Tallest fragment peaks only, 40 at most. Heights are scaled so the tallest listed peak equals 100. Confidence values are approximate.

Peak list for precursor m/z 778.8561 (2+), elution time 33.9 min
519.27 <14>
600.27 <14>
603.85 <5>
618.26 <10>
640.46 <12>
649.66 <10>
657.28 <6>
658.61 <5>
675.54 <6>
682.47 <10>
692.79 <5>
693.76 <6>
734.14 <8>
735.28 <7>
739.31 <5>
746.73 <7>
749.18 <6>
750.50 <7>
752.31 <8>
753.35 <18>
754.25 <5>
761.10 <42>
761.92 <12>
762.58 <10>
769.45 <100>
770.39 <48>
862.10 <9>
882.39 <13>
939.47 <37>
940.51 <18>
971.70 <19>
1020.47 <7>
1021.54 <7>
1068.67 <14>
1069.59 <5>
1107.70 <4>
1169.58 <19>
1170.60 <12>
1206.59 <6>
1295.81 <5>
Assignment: DGSQTEGISYSVADK - 99%
Modifications: none; Formula: C64H101N17O28; Cleavages seen: 9 of 14; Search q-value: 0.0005; Residues the ladder does not order: D1-G2, S11-K15
Peak assignments: 769.45 -> y(7), 939.47 -> y(9), 1169.58 -> y(11), 940.51 -> y(9) M+1, 600.27 -> b(6)-H2O, 519.27 -> y(5), 1068.67 -> y(10), 882.39 -> y(8), 1170.60 -> y(11) M+1, 640.46 -> y(12)-H2O²⁺, 682.47 -> y(6), 649.66 -> y(12)²⁺, 618.26 -> b(6), 752.31 -> y(7)-NH3, 1021.54 -> b(10)-NH3, 1020.47 -> b(10)-H2O, 657.28 -> b(7)-H2O, 1206.59 -> b(12)-H2O, 692.79 -> y(13)²⁺, 1069.59 -> y(10) M+1

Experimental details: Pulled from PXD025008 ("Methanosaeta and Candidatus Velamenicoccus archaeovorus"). Experimental condition: run type: fraction series; organism: Methanosaeta and Candidatus Velamenicoccus archaeovorus (enrichment culture); material: cells; medium: methanogenic medium with limonene as carbon source; fraction: gel slice 01. The peptides come from proteins digested with trypsin. Fragmentation: CID; instrument: LTQ Orbitrap Velos. Fragment tolerance: 0.5 m/z.